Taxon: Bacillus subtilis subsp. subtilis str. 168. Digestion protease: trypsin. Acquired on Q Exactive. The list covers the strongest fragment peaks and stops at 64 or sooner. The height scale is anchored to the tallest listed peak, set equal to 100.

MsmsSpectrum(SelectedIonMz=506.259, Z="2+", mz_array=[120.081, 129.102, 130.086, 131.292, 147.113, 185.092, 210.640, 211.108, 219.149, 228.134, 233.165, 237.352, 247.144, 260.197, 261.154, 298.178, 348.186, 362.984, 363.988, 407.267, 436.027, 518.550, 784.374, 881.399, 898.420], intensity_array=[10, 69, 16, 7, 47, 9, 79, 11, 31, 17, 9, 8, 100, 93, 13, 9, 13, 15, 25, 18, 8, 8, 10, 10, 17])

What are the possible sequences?
INTSTFSNK
Probability: 99%
Runners-up: n/a

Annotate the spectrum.
120.081 -> F immonium, 129.102 -> y1-18, 130.086 -> y1-17, 147.113 -> y1, 211.108 -> b2-17, 228.134 -> b2, 261.154 -> y2, 348.186 -> y3, 784.374 -> y7, 881.399 -> y8-17, 898.420 -> y8

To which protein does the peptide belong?
Putative toxin YopC (yopC, O31935), residues 55 to 63.